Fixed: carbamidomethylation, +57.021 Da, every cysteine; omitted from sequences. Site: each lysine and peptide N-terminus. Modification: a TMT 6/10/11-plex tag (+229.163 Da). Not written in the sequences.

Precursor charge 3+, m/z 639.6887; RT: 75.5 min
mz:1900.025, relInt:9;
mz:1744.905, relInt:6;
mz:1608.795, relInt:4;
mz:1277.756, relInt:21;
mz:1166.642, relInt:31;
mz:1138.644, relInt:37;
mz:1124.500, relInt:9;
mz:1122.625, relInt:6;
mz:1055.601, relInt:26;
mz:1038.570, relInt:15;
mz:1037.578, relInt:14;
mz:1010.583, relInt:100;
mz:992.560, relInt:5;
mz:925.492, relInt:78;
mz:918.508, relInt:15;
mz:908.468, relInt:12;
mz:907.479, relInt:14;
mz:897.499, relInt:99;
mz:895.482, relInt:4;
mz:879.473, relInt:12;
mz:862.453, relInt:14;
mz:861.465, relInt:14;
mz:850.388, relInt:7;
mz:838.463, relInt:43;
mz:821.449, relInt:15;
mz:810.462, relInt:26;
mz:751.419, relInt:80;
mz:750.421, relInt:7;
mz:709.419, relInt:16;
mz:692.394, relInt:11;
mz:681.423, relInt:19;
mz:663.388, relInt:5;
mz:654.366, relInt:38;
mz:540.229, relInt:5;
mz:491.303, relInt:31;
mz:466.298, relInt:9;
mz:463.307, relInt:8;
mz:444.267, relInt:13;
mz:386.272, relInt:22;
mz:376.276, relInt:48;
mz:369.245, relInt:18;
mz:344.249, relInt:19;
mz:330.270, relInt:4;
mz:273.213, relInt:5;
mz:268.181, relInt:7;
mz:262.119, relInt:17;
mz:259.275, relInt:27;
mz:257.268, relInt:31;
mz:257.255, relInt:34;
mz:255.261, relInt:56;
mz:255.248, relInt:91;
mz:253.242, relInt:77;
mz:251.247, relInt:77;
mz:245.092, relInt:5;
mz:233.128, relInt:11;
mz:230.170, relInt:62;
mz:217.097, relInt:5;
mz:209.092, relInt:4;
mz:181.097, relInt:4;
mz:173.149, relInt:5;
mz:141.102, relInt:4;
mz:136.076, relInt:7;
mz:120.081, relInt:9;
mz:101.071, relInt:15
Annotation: 376.276 y1 +K; 491.303 y2 +D; 654.366 y3 +Y; 751.419 y4 +P; 879.473 y5 +Q; 992.560 y6 +I; 386.272 b1 +R; 709.419 b4 +PPE; 838.463 b5 +E; 925.492 b6 +S; 1038.570 b7 +I; 1166.642 b8 +Q; 861.465 y5-H2O; 862.453 y5-NH3; 466.298 b2-NH3; 692.394 b4-NH3; 907.479 b6-H2O; 908.468 b6-NH3; 681.423 a4; 810.462 a5; 897.499 a6; 1010.583 a7; 1138.644 a8; 540.229 PPEES internal; 101.071 Imm-Q; 136.076 Imm-Y; 230.170 cleaved tag
Possible peptides:
1) RPPEESIQPYDK | high
Mods: only the fixed ones | Theoretical neutral mass: 1916.0409 Da | Precursor mass error: +1.7 ppm | Matched intensity: 56% | Measured neutral mass: 1916.044 Da | Order not shown by the fragments: P2-E4

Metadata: The sample was obtained from Cyprinodon variegatus. Recorded for this sample: run type: fraction series; material: liver; sex: male; TMT mix: 5 ethinyl estradiol 100 ng/L pools and 5 solvent control (DMSO) pools; time: 7 days exposure. Protease: trypsin. Mass spectrometer used: LTQ Orbitrap Elite.